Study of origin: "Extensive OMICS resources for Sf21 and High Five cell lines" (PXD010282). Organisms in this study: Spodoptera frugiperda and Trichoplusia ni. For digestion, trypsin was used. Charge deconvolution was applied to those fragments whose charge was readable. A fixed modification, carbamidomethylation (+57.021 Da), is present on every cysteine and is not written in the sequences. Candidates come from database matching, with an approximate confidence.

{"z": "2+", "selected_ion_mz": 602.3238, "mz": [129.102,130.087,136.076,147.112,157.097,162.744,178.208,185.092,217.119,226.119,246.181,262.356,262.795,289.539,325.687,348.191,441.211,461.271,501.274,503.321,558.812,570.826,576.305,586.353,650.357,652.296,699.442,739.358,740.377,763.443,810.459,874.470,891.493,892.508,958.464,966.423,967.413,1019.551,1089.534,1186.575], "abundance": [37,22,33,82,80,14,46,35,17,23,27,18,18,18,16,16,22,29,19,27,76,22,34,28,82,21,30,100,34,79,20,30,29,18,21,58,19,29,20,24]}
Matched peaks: 147.112 is y1+ | 650.357 is y6+ | 157.097 is a2+ | 763.443 is y7+ | 558.812 is y10++ | 129.102 is y1-H2O+ | 185.092 is b2+ | 699.442 is y7-CH4SO+ | 874.470 is y8-NH3+ | 1019.551 is y9+ | 891.493 is y8+ | 503.321 is y5+ | 246.181 is y2+ | 226.119 is PQ internal | 130.087 is y1-NH3+ | 441.211 is b4+ | 958.464 is b9+ | 501.274 is y9-H2O++ | 325.687 is y6++
Match: SPQQIM[Oxidation]GSLVK
Certainty: almost certain
Formula: C51H90N14O17S | Protein: Probable cytosolic Fe-S cluster assembly factor GL21135 (LOC113504537, A0A7E5WPN1) | Protein's organism: Trichoplusia ni | Precursor neutral mass: 1202.633 Da | Order not fixed by the main ion series: G7-L9